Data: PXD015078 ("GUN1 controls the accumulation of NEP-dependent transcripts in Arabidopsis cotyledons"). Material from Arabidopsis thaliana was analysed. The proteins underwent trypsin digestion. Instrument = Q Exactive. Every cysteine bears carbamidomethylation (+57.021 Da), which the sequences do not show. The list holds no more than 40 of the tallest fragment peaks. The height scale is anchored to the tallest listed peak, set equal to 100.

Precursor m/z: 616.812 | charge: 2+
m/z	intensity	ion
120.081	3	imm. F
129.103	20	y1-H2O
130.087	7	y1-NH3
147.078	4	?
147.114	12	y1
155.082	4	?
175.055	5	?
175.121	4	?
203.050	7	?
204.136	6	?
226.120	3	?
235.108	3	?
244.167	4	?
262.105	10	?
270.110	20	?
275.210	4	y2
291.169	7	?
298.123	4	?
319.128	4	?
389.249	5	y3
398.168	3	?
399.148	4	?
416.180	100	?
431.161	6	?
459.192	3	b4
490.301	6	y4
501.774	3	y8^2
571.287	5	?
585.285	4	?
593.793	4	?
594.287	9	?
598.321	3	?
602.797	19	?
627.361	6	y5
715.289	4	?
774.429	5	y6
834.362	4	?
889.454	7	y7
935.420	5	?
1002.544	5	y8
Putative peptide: M[Oxidation]T[Dehydrated]LDFHTNKK, probability 0.90
Theoretical neutral mass: 1231.6019 Da | Bonds covered: 8 of 9 | Precursor neutral mass: 1231.609 Da